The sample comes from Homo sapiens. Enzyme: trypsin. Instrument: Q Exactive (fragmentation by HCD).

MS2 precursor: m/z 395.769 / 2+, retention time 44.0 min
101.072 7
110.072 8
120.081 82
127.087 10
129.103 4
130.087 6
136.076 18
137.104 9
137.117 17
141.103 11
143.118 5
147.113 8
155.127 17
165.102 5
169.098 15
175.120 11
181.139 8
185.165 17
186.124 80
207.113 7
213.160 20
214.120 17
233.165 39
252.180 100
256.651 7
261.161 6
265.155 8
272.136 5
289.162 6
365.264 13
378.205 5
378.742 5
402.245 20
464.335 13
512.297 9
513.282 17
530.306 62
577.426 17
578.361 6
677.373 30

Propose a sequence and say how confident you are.
NVIVIPK[Label:13C(6)15N(2)]
Certainty: 99%

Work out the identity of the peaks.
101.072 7 ?
110.072 8 ?
120.081 82 ?
127.087 10 ?
129.103 4 ?
130.087 6 ?
136.076 18 ?
137.104 9 ?
137.117 17 y1-H2O
141.103 11 ?
143.118 5 ?
147.113 8 ?
155.127 17 y1
165.102 5 ?
169.098 15 ?
175.120 11 ?
181.139 8 ?
185.165 17 ?
186.124 80 a2
207.113 7 ?
213.160 20 ?
214.120 17 b2
233.165 39 ?
252.180 100 y2
256.651 7 ?
261.161 6 ?
265.155 8 ?
272.136 5 ?
289.162 6 ?
365.264 13 y3
378.205 5 ?
378.742 5 ?
402.245 20 ?
464.335 13 y4
512.297 9 ?
513.282 17 ?
530.306 62 ?
577.426 17 ?
578.361 6 ?
677.373 30 ?

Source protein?
Aldo-keto reductase family 1 member B10 (AKR1B10, O60218), residues 257 to 263.

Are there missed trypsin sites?
No missed sites.